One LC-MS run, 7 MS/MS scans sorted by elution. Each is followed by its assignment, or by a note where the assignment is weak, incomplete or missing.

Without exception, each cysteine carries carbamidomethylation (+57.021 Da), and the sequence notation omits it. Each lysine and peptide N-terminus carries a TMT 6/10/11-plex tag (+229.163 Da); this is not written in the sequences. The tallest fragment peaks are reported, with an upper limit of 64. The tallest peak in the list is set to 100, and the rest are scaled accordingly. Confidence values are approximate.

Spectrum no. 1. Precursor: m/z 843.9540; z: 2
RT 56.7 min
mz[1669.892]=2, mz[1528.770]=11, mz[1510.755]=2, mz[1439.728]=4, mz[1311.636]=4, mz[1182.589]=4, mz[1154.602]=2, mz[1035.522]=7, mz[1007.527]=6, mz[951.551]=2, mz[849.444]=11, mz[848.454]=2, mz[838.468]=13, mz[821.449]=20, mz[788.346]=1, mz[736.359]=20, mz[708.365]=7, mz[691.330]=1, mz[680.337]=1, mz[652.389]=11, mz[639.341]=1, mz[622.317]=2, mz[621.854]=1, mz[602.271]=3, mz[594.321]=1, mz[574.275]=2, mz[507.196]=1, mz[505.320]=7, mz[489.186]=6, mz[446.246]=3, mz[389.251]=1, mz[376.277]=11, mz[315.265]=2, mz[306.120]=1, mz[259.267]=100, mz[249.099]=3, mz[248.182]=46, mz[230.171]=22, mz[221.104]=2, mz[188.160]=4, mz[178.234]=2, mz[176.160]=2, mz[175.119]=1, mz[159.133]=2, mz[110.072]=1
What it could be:
- QHGSN(-17.03)IWFEK (prob. 70%)
- Q(-17.03)HGSNIWFEK (prob. 5%)
Fragment ions, taking the likeliest candidate: y1 at 376.277 | y2 at 505.320 | y3 at 652.389 | y4 at 838.468 | y5 at 951.551 | b4 at 639.341 | b5 at 736.359 | b6 at 849.444 | b7 at 1035.522 | b8 at 1182.589 | b9 at 1311.636 | y4-NH3 at 821.449 | b4-NH3 at 622.317 | a5 at 708.365 | a7 at 1007.527 | a8 at 1154.602 | immonium H at 110.072 | whole tag at 230.171

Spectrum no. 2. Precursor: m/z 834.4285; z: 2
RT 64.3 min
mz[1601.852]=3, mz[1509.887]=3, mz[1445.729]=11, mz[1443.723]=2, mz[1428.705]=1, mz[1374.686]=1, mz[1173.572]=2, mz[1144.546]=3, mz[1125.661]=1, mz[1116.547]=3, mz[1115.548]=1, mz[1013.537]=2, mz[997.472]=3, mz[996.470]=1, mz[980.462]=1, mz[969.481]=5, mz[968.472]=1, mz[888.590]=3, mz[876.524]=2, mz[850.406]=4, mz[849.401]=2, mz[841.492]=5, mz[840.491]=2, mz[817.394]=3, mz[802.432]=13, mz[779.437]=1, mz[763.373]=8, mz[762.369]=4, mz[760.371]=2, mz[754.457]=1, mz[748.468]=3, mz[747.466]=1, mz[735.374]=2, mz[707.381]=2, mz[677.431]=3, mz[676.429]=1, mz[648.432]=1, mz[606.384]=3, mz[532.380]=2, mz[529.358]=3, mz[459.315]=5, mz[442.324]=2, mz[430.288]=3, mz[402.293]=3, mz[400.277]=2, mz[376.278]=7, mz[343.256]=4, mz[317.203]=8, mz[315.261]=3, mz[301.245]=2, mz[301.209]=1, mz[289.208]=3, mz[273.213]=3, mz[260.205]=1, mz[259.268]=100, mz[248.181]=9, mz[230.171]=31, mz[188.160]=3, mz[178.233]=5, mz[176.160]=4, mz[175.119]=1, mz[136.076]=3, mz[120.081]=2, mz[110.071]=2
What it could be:
- SICGDSFFM(+15.99)K selected as M+2 (prob. 80%)
Fragment ions: y1 at 376.278 | b1 at 317.203 | b2 at 430.288 | b5 at 762.369 | b6 at 849.401 | b7 at 996.470 | y2-CH4SO at 459.315 | y3-CH4SO at 606.384 | y5-CH4SO at 840.491 | a1 at 289.208 | a2 at 402.293 | a7 at 968.472 | immonium F at 120.081 | whole tag at 230.171 | b5 isotope at 763.373 | y5-CH4SO isotope at 841.492 | b6 isotope at 850.406 | a7 isotope at 969.481 | b7 isotope at 997.472

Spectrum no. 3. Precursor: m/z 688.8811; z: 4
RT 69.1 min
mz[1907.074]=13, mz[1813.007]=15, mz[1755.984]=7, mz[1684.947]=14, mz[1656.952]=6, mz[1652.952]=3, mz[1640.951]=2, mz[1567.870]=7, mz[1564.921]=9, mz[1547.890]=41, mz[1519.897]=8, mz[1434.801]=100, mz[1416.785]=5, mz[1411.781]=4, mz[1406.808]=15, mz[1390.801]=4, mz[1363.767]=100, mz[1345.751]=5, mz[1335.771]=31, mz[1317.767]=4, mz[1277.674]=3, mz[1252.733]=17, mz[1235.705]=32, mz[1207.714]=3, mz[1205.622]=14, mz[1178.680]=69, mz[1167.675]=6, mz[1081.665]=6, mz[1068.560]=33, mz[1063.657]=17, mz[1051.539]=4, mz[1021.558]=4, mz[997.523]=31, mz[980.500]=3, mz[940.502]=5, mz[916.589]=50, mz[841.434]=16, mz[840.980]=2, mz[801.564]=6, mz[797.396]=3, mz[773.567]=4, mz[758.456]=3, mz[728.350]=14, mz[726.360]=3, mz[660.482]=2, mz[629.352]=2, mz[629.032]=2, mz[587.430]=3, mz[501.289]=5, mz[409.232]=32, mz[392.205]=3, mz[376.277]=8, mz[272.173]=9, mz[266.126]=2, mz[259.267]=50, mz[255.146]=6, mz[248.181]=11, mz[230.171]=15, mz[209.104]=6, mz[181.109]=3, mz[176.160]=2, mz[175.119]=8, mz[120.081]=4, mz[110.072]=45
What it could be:
- KTIDFN(+0.98)GQALHAGVLGFDHPR (prob. 98%)
Precursor error: +3.3 ppm; Bond coverage: 17 of 20; Protein's organism: Bacillus subtilis
Fragment ions: y1 at 175.119 | y2 at 272.173 | y3 at 409.232 | y6 at 728.350 | y7 at 841.434 | y8 at 940.502 | y9 at 997.523 | y10 at 1068.560 | y11 at 1205.622 | b1 at 587.430 | b3 at 801.564 | b4 at 916.589 | b5 at 1063.657 | b6 at 1178.680 | b7 at 1235.705 | b8 at 1363.767 | b9 at 1434.801 | b10 at 1547.890 | b11 at 1684.947 | b12 at 1755.984 | b13 at 1813.007 | y2-NH3 at 255.146 | y3-NH3 at 392.205 | y9-NH3 at 980.500 | y10-NH3 at 1051.539 | b8-H2O at 1345.751 | b9-H2O at 1416.785 | a2 at 660.482 | a3 at 773.567 | a7 at 1207.714 | a8 at 1335.771 | a9 at 1406.808 | a10 at 1519.897 | a11 at 1656.952 | internal HA-CO at 181.109 | internal HA at 209.104 | internal HAG at 266.126 | immonium H at 110.072 | immonium F at 120.081 | whole tag at 230.171

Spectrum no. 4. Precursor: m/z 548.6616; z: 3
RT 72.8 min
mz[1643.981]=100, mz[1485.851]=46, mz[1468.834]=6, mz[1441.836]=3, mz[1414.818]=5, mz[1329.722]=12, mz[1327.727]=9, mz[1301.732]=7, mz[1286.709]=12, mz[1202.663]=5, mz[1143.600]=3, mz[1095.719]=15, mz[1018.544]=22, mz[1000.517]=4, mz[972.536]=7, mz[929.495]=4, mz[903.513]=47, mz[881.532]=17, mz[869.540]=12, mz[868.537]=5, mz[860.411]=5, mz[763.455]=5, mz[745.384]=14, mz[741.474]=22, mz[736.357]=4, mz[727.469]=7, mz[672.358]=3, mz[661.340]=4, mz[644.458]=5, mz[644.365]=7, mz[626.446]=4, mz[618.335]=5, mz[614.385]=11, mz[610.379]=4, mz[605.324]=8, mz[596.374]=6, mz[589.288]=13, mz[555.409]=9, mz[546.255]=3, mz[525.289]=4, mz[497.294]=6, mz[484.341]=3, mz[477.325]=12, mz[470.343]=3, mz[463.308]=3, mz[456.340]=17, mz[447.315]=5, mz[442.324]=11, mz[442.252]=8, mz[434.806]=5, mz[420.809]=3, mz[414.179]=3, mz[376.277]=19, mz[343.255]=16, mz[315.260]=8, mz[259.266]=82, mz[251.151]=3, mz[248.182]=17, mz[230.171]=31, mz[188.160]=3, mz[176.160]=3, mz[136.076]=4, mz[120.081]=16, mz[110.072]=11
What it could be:
- LVLADGITYAK with a sodium ion in place of a proton (+21.982 Da) (unlocalised) (prob. 90%)
Protein's organism: Bacillus subtilis
Fragment ions: y1 at 376.277 | y2 at 447.315 | y3 at 610.379 | y6 at 881.532 | y7 at 1018.544 | y9 at 1202.663 | y10 at 1301.732 | b1 at 343.255 | b2 at 442.324 | b3 at 555.409 | b4 at 626.446 | b5 at 763.455 | a1 at 315.260 | parent at 1643.981 | immonium Y at 136.076 | whole tag at 230.171

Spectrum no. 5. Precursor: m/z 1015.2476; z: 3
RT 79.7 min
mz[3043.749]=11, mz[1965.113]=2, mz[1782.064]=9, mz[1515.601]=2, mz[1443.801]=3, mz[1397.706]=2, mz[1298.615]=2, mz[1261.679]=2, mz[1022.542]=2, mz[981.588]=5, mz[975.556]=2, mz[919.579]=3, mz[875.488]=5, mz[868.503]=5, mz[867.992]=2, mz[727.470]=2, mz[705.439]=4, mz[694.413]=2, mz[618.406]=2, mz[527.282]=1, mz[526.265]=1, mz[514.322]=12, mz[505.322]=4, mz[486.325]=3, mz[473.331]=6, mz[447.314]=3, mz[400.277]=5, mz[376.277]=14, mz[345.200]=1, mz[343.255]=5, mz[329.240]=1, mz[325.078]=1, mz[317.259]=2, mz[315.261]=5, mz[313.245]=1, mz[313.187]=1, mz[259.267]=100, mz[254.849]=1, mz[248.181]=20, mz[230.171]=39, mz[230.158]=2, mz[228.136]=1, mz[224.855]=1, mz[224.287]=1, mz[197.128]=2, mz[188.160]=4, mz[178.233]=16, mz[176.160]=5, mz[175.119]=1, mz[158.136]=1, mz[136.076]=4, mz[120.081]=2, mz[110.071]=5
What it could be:
- LGNPTYVATN(+0.98)KNNTILYSIEK selected as M+2 (prob. 55%)
- LGNPTYVATNKNNTILYSIEK selected as M+3 (prob. 15%)
- LGNPTYVATNKNN(+0.98)TILYSIEK selected as M+2 (prob. 10%)
- LGNPTYVATNKN(+0.98)NTILYSIEK selected as M+2 (prob. 10%)
Protein's organism: Bacillus subtilis
Fragment ions, taking the likeliest candidate: y1 at 376.277 | y2 at 505.322 | y3 at 618.406 | y4 at 705.439 | y5 at 868.503 | y6 at 981.588 | b1 at 343.255 | b2 at 400.277 | b3 at 514.322 | b6 at 875.488 | b10 at 1261.679 | b5-H2O at 694.413 | a1 at 315.261 | a3 at 486.325 | immonium Y at 136.076 | whole tag at 230.171

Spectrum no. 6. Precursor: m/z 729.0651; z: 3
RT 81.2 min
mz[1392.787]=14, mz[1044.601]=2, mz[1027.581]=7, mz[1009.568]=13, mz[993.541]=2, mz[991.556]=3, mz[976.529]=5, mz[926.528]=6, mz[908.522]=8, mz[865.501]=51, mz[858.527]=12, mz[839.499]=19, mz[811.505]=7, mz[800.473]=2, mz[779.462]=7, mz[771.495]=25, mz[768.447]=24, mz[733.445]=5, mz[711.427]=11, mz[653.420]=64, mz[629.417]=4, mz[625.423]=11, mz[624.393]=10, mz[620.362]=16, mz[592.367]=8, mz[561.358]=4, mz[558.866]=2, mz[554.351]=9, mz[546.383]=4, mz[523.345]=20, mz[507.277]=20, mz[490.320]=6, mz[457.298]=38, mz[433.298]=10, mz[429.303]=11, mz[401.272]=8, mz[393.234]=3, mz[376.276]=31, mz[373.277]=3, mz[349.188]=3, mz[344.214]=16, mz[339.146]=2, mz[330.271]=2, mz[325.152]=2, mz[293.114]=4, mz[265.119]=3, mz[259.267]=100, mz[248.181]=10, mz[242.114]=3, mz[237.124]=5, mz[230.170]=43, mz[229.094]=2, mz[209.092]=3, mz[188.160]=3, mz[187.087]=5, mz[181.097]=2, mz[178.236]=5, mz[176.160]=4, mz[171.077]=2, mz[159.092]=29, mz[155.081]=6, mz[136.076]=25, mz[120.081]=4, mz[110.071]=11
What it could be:
- NLPVWSTYEPGSTFK selected as M+1 (prob. 99%)
Bond coverage: 13 of 14; Protein's organism: Bacillus subtilis
Fragment ions: y1 at 376.276 | y2 at 523.345 | y3 at 624.393 | y4 at 711.427 | y5 at 768.447 | y6 at 865.501 | b1 at 344.214 | b2 at 457.298 | b3 at 554.351 | b4 at 653.420 | b5 at 839.499 | b6 at 926.528 | b7 at 1027.581 | y7-H2O at 976.529 | b6-H2O at 908.522 | b7-H2O at 1009.568 | a2 at 429.303 | a4 at 625.423 | a5 at 811.505 | internal PG at 155.081 | internal TY-CO at 237.124 | internal PGS at 242.114 | internal TY at 265.119 | internal YE at 293.114 | immonium F at 120.081 | immonium Y at 136.076 | immonium W at 159.092 | whole tag at 230.170

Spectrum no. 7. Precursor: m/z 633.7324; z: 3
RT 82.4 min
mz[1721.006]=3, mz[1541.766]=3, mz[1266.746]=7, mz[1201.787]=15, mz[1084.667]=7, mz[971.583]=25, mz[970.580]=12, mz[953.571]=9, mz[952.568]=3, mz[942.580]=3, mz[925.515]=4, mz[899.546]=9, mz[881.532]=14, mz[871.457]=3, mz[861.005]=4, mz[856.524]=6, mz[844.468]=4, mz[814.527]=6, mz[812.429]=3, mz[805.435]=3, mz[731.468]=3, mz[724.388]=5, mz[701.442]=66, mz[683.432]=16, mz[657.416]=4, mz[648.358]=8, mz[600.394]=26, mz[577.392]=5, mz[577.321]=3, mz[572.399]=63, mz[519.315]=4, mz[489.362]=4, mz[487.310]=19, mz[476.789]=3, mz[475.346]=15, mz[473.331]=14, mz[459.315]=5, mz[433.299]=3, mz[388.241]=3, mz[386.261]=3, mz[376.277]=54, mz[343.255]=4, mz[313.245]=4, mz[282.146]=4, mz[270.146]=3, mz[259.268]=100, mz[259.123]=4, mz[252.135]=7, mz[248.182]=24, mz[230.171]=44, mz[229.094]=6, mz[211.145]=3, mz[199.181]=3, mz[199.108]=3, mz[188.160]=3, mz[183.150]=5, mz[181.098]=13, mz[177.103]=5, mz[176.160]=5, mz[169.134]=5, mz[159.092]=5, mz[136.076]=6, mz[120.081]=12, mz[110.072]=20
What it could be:
- TGVITPTAILEPVK selected as M+2 (prob. 99%)
Bond coverage: 10 of 13; Protein's organism: Bacillus subtilis
Fragment ions: y1 at 376.277 | y2 at 475.346 | y3 at 572.399 | y5 at 814.527 | b2 at 388.241 | b3 at 487.310 | b4 at 600.394 | b5 at 701.442 | b7 at 899.546 | b8 at 970.580 | b5-H2O at 683.432 | b7-H2O at 881.532 | b8-H2O at 952.568 | a3 at 459.315 | a8 at 942.580 | internal TP-H2O at 181.098 | internal TP at 199.108 | internal PTA-H2O at 252.135 | internal PTA at 270.146 | whole tag at 230.171 | b8-H2O isotope at 953.571 | b8 isotope at 971.583

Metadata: Taxon: Bacillus subtilis PY79. Protease used: trypsin. Spectra from Orbitrap Fusion.